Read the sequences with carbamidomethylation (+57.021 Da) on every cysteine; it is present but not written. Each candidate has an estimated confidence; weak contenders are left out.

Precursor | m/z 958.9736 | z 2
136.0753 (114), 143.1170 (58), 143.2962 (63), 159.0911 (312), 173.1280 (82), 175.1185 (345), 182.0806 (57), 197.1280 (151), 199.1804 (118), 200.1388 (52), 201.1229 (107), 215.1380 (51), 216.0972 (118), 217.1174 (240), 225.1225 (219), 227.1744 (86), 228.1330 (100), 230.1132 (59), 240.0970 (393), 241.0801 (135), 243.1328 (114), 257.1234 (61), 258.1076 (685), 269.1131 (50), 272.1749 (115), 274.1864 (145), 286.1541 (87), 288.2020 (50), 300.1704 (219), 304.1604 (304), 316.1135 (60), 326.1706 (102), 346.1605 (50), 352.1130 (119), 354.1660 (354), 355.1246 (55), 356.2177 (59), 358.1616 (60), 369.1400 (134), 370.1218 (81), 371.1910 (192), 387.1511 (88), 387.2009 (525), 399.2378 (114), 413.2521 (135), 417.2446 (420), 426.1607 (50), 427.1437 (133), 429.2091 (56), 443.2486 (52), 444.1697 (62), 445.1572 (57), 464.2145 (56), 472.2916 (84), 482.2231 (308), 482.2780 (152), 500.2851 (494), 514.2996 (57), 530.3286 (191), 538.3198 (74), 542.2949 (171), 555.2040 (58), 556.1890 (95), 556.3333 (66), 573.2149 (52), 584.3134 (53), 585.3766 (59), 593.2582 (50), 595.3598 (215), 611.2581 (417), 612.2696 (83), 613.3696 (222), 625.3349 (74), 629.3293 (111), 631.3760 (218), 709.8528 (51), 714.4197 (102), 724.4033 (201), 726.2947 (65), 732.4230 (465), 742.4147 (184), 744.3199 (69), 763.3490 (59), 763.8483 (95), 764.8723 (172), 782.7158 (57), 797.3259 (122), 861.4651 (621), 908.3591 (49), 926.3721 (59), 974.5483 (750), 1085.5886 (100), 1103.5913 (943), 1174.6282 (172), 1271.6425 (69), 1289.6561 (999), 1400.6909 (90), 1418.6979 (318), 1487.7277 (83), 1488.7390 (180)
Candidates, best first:
#1 QLEQEN[Deamidated]AELETTLLER (prob. 0.90)
#2 QELQEN[Deamidated]AELETTLLER (prob. 0.10)
Calculated mass: 1915.9375 Da
Precursor mass error: -2.5 ppm
Share of listed intensity explained: 59%
Protein's organism: Homo sapiens
Measured neutral mass: 1915.933 Da
Order not fixed by the main ion series: Q1-E3
Peak assignments under the best match:
mz,ion
175.1185,y1
304.1604,y2
417.2446,y3
530.3286,y4
631.3760,y5
732.4230,y6
861.4651,y7
974.5483,y8
1103.5913,y9
1174.6282,y10
1289.6561,y11
1418.6979,y12
709.8528,y12 2+
371.1910,b3
399.2378,y3-H2O
613.3696,y5-H2O
714.4197,y6-H2O
1085.5886,y9-H2O
1271.6425,y11-H2O
1400.6909,y12-H2O
764.8723,y13-H2O 2+
225.1225,b2-NH3
354.1660,b3-NH3
482.2231,b4-NH3
726.2947,b6-NH3
797.3259,b7-NH3
926.3721,b8-NH3
197.1280,internal TL-H2O
199.1804,internal LL-CO
215.1380,internal TL
227.1744,internal LL
230.1132,internal EQ-CO
240.0970,internal EQ-H2O
243.1328,internal LE
258.1076,internal EQ
316.1135,internal EN[Deamidated]A
356.2177,internal LLE
369.1400,internal EQE-H2O
387.1511,internal EQE
444.1697,internal QEN[Deamidated]A
445.1572,internal EN[Deamidated]AE

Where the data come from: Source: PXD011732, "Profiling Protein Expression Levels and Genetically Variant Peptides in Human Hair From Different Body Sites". Biological source: Homo sapiens. Proteolysis was carried out with trypsin. Instrument: Q Exactive (fragmentation by HCD).